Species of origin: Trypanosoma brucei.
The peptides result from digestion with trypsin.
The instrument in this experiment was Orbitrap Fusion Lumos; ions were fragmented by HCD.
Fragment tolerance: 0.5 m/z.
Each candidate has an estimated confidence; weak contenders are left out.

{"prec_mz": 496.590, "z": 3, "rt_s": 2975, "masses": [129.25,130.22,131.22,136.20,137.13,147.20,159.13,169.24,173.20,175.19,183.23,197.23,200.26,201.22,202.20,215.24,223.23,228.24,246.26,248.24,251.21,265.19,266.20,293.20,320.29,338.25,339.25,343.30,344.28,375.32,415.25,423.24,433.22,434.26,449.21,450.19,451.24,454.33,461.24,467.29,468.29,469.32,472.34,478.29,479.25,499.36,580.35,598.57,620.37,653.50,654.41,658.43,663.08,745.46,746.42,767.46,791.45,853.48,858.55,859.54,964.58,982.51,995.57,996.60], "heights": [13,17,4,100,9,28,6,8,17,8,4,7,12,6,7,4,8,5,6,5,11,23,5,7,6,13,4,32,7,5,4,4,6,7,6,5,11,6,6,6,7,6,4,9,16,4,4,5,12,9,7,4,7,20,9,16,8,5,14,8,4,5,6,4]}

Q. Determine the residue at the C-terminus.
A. It is lysine (K).

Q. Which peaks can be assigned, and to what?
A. y1 147.20; y2 246.26; y3 343.30; y4 472.34; y5 658.43; y6 745.46; y7 858.55; y8 995.57; y10++ 598.57; b2 293.20; y1-H2O 129.25; y1-NH3 130.22; y4-H2O 454.33; a2 265.19; immonium Y 136.20; immonium W 159.13; y6 iso1 746.42; y7 iso1 859.54; y8 iso1 996.60

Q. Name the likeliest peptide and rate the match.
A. {"YESIHLSWEPVK": "confident, 99%"}

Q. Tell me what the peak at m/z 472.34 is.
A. The ion y4 gives the peak at m/z 472.34; it corresponds to the last 4 residues (EPVK), charge 1+.

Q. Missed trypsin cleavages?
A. No missed cleavages.